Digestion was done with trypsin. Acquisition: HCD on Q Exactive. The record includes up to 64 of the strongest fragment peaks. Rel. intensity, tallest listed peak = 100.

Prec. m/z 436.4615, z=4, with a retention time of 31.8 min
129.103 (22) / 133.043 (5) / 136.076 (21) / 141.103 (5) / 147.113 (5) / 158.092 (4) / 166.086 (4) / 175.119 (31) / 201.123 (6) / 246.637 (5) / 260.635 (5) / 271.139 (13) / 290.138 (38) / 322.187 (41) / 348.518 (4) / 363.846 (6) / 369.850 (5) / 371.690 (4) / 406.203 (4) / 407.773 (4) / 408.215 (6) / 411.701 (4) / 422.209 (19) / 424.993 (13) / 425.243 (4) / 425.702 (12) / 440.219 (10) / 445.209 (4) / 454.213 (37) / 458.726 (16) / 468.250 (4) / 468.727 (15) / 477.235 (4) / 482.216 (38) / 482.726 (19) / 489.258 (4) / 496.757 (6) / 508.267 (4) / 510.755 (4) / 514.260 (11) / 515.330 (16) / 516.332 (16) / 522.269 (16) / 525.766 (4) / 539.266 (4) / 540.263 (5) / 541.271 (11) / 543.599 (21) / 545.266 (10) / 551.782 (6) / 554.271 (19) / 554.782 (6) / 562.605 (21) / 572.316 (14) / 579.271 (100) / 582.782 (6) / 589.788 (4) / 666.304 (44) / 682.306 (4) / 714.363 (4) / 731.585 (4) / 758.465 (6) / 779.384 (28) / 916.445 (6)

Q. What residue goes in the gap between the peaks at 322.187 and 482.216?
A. The observed gap, 160.029, agrees with the residue mass of cysteine (C) with carbamidomethylation, 160.031.

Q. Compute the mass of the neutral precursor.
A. By the relation M = (m/z − 1.00728) × 4, M is 1741.817 Da.

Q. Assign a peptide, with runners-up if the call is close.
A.
  HK[GG]NM[Oxidation]SVHLSPC[Carbamidomethyl]FR (99%)

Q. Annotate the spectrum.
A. 579.27 -> y4; 666.30 -> y5; 322.19 -> y2; 290.14 -> y4^2; 482.22 -> y3; 175.12 -> y1; 779.38 -> y6; 482.73 -> b7^2; 458.73 -> y7^2; 201.12 -> internal-LS; 916.45 -> y7; 551.78 -> y9^2; 582.78 -> b9^2; 133.04 -> imm C(cam); 158.09 -> y1-NH3; 539.27 -> b8^2

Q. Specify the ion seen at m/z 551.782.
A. Ion: y9^2. m/z: 551.782. Corresponds to the last 9 residues (SVHLSPCFR), charge 2+.

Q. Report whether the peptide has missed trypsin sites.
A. No missed sites.